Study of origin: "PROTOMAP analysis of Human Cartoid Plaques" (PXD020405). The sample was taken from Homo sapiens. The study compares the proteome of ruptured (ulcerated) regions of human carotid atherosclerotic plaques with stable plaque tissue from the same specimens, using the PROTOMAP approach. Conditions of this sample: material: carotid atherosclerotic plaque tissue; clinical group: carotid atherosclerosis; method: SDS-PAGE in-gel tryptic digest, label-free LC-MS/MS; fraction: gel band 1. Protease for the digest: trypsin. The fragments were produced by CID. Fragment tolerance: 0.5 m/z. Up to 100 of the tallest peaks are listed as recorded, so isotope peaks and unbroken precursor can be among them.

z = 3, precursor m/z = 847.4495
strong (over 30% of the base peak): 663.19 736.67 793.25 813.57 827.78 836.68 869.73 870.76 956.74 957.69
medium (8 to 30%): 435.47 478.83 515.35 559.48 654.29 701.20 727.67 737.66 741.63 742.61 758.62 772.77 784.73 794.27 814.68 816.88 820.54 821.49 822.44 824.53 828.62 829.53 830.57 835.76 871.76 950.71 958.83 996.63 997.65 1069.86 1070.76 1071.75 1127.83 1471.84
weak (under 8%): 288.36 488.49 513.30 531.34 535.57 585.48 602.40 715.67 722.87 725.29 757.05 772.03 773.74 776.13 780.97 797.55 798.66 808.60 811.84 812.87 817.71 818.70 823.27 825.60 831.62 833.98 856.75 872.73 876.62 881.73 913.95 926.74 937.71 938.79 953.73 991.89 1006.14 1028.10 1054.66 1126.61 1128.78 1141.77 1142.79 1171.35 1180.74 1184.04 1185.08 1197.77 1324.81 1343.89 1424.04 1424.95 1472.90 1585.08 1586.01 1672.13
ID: [+57.0215]-VTASDPLDTLGSEGALSPGGVASLLR (0.50); alternatively VTASD[+57.0215]PLDTLGSEGALSPGGVASLLR (0.20)
Explained peaks (top candidate): y_2 at 288.36, y_9^2 at 435.47, y_4 at 488.49, b_5 at 531.34, y_11^2 at 535.57, y_5 at 559.48, b_14^2 at 701.20, y_7 at 715.67, b_7 at 741.63, y_8 at 772.77, y_8 M+1 at 773.74, b_16^2 at 793.25, b_17-H2O^2 at 827.78, b_17^2 at 836.68, y_9 at 869.73, y_9 M+1 at 870.76, y_10 at 956.74, y_10 M+1 at 957.69, y_11 at 1069.86, b_10 at 1070.76, b_10 M+1 at 1071.75, b_11 at 1127.83, b_11 M+1 at 1128.78, b_13 at 1343.89, b_15 at 1471.84, b_15 M+1 at 1472.90, b_16 at 1585.08, b_16 M+1 at 1586.01, b_17 at 1672.13